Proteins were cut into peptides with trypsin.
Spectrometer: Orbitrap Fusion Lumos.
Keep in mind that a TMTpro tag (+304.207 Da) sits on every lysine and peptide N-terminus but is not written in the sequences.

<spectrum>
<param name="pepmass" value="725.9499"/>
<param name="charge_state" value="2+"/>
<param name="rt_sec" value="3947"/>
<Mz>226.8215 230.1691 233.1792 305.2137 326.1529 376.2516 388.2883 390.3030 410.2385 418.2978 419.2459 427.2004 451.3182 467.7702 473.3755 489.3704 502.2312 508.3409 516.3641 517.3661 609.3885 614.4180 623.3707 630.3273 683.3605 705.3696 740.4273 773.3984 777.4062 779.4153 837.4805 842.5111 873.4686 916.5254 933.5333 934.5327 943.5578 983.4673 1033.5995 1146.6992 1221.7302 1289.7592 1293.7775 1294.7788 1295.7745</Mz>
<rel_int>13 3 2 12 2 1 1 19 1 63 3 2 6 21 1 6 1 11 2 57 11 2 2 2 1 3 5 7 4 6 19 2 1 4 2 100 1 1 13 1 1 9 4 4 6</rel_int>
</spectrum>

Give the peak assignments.
451.3182,y1
508.3409,y2
609.3885,y3
740.4273,y4
837.4805,y5
419.2459,y5²⁺
934.5327,y6
467.7702,y6²⁺
1033.5995,y7
418.2978,b1
517.3661,b2
614.4180,b3
842.5111,b5
943.5578,b6
410.2385,y5-H2O²⁺
916.5254,y6-H2O
390.3030,a1
489.3704,a2
326.1529,int PPM
427.2004,int PPMT
305.2137,whole tag

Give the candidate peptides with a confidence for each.
IVPPMTGK
Est. probability: 99%

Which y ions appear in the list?
y1, y2, y3, y4, y5, y6 and y7.

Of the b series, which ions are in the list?
b1, b2, b3, b5 and b6.

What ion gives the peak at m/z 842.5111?
m/z 842.5111 corresponds to b5, i.e. the first 5 residues (IVPPM), charge 1+.

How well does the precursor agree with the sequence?
Theoretical m/z 725.9510; mass error -1.5 ppm.